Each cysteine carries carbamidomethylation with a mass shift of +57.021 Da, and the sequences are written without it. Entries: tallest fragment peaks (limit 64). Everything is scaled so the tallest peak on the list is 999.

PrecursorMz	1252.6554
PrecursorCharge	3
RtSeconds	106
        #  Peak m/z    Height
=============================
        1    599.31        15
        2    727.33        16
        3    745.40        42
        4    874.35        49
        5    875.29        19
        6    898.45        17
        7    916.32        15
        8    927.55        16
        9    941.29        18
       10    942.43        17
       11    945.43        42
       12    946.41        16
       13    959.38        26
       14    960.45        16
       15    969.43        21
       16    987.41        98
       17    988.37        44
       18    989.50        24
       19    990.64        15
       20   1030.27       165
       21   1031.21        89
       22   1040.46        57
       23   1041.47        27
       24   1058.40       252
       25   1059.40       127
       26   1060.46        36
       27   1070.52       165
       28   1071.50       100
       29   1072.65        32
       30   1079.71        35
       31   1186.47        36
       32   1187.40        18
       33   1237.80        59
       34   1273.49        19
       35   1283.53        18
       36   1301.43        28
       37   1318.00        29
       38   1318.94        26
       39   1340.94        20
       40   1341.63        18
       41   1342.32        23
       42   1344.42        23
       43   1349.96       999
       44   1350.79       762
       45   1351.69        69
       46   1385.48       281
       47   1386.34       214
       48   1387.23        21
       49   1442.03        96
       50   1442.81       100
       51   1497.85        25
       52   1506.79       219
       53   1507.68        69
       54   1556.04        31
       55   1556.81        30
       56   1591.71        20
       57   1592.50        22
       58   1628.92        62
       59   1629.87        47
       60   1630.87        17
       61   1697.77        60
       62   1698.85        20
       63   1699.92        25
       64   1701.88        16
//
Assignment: ACLDDAVELAPGATTLVPTGLAIHIADPSLAAVM[Oxidation]LPR (90%)
PTMs: oxidation on M34
Formula: C165H275N43O52S2
Calculated mass: 3754.9638 Da
Precursor mass error: -5.2 ppm
Matched intensity: 59%
Bond coverage: 11 of 36
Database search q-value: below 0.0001
Neutral mass: 3754.944 Da
Fragment ions: b7 = 745.40; b8 = 874.35; b8 isotope = 875.29; a9 = 959.38; b9-H2O = 969.43; b9 = 987.41; b9 isotope = 988.37; y20^2+ = 1030.27; b10-H2O = 1040.46; b10-H2O isotope = 1041.47; b10 = 1058.40; b10 isotope = 1059.40; y10 = 1070.52; y10 isotope = 1071.50; y21^2+ = 1079.71; b13 = 1283.53; y26^2+ = 1301.43; y27^2+ = 1349.96; y28^2+ = 1385.48; y29^2+ = 1442.03; y14 = 1506.79; y14 isotope = 1507.68; y31^2+ = 1556.04; b17 = 1697.77; b17 isotope = 1698.85

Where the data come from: Enzyme: trypsin. The mass spectrometer was LTQ Orbitrap Velos. Fragment m/z values are accurate only to about 0.5.